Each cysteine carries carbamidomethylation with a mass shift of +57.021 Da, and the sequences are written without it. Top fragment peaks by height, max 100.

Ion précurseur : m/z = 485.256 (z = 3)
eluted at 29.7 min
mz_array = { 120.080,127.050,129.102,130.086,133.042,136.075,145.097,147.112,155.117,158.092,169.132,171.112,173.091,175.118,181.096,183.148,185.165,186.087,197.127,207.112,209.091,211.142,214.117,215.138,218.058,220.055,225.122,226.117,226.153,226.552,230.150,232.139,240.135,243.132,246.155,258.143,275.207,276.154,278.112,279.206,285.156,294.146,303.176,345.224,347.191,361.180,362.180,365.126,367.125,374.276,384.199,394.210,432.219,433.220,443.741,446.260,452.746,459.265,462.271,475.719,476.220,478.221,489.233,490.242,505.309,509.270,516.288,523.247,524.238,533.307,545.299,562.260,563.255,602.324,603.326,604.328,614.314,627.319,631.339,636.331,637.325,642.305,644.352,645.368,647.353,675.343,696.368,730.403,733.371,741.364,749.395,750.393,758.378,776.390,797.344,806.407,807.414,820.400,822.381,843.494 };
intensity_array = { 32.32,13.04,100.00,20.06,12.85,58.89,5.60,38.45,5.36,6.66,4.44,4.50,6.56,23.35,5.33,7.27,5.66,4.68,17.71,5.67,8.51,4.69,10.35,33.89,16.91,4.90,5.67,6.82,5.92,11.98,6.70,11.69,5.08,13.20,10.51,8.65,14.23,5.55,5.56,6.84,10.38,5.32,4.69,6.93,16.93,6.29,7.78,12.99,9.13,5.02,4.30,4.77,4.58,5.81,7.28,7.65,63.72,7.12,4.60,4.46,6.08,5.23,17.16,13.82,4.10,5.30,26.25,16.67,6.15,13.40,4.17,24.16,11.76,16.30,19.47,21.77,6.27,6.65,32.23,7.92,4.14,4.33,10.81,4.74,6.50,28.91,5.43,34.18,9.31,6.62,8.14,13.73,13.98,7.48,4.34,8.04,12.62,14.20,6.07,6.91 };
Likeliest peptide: KFSVAYNQGNVAR
Conf.: near certain, 99%
Modified residues: none
Elemental formula: C64H100N20O19
Calculated mass: 1452.7474 Da
Explained intensity: 18%
Backbone bonds with an ion: 9 of 12
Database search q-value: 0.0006
Peptide ends: one end was not made by the enzyme
Order not shown by the fragments: K1-V4
Annotated peaks:
y1 175.118
y2 246.155
y3 345.224
y4 459.265
y5 516.288
y6 644.352
b4 462.271
b5 533.307
b6 696.368
y1-NH3 158.092
y6-NH3 627.319
y7-NH3 741.364
a5 505.309
imm F 120.080
imm Y 136.075

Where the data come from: The sample derives from Fervidobacterium pennivorans DSM 9078. Recorded for this sample: strain: DSM 9078; genome: CP003260. Digestion enzyme: trypsin. The measurements were made on Orbitrap Exploris 480.